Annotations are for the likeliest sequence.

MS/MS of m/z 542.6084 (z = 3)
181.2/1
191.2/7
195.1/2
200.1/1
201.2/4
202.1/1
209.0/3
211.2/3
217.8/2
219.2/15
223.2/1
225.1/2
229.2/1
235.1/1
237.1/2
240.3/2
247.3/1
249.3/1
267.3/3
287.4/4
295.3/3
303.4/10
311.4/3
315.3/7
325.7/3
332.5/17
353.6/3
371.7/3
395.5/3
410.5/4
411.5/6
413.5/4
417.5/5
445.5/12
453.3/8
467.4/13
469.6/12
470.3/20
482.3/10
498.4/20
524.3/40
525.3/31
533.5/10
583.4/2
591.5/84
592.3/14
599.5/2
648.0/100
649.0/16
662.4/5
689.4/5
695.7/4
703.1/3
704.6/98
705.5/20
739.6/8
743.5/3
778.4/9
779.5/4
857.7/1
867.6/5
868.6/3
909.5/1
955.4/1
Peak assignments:
  303.4 y2 +QR
  467.4 y7++
  591.5 y9++ +TF
  648.0 y10++ +I
  704.6 y11++ +I
  470.3 y11+++
  778.4 y12++ +F
  219.2 b2 +AF
  332.5 b3 +I
  445.5 b4 +I
  191.2 a2
Possible peptides:
* AFIITFDRPM[+15.9949]DQR | confident
Modifications: oxidation on M10; Chemical formula: C72H112N20O21S; Theoretical neutral mass: 1624.8032 Da; Error: +0.1 ppm; Intensity explained: 55%; Backbone bonds with an ion: 6 of 12; Source protein: Sll0325 protein (sll0325, Q55634); Location: 65-77; Taxon: Synechocystis sp.; Order taken from the database: T5-F6, D7-D11, Q12-R13

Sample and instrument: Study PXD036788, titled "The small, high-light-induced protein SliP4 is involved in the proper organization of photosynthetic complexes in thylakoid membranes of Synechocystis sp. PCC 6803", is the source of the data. The sample was obtained from Synechocystis sp. PCC 6803. Digested with trypsin. Data were collected on LTQ Orbitrap Velos. Fragment masses are of low resolution, good to about 0.5 m/z.